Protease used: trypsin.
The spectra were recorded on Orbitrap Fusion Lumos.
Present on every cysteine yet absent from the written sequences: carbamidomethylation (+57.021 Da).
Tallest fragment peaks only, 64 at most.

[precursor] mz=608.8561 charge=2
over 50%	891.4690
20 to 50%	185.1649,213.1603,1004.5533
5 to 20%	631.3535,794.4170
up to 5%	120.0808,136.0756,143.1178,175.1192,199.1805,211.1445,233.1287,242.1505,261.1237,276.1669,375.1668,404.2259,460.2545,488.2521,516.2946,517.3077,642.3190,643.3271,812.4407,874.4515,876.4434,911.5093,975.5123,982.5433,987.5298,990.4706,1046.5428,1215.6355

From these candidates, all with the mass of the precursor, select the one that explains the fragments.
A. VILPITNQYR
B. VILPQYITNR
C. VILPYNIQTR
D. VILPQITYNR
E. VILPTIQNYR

The answer is C.

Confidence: 99%
Marked peaks: 136.0756 (imm. Y) | 175.1192 (y1) | 185.1649 (a2) | 211.1445 (int(LP)) | 213.1603 (b2) | 233.1287 (int(PY-CO)) | 242.1505 (int(IQ)) | 261.1237 (int(PY)) | 276.1669 (y2) | 375.1668 (int(PYN)) | 404.2259 (y3) | 488.2521 (int(LPYN)) | 517.3077 (y4) | 631.3535 (y5) | 794.4170 (y6) | 891.4690 (y7) | 987.5298 (y8-NH3) | 1004.5533 (y8)